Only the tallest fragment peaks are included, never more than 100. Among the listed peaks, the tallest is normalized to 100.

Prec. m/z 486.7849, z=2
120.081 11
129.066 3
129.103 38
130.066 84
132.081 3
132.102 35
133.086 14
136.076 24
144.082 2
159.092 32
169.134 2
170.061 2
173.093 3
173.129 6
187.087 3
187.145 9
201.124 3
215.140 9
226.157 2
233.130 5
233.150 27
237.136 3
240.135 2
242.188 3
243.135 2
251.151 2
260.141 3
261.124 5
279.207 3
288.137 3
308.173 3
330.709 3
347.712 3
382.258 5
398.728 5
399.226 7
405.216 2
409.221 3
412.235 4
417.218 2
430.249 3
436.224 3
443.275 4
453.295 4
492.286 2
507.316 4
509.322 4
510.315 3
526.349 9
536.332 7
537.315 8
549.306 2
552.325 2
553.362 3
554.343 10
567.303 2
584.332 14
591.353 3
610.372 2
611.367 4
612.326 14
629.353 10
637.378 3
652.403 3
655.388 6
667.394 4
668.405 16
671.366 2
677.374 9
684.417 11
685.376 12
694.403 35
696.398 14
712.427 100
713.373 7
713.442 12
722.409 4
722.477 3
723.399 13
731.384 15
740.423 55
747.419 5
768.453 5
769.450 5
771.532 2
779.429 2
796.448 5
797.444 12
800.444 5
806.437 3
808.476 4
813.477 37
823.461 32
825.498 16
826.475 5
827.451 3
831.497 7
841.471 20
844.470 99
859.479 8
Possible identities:
- KPRATWTL 99%
Mods: none; Molecular formula: C45H73N13O11; Precursor mass error: -0.0 ppm; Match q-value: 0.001; Protein match: Receptor-transporting protein 4 (RTP4, Q96DX8); Species: Homo sapiens; Residues the ladder does not order: none
Peaks accounted for: a6 (712.427), y7 (844.470), b6 (740.423), a7 (813.477), y1 (132.102), immonium W (159.092), b7-H2O (823.461), y2 (233.150), b7 (841.471), PRATW internal (612.326), b6-NH3 (723.399), b5 (554.343), y2-H2O (215.140), a5 (526.349), b5-NH3 (537.315), PRATWT internal (713.373), b5-H2O (536.332), y6 (747.419), b3 (382.258), b7-H2O^2 (412.235), b6-H2O (722.409), b4 (453.295), y7-NH3 (827.451), b2 (226.157)

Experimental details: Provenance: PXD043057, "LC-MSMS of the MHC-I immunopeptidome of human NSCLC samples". Sample origin: Homo sapiens. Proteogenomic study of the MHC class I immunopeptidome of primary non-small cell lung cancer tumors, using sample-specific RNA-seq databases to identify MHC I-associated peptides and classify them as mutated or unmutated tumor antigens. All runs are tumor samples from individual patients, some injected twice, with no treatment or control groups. Experimental condition: material: lung tumor tissue; clinical group: non-small cell lung carcinoma; extract: MHC class I immunoprecipitation (W6/32), eluted peptides. Which protease was used? None; the peptides were measured undigested. The instrument in this experiment was orbitrap.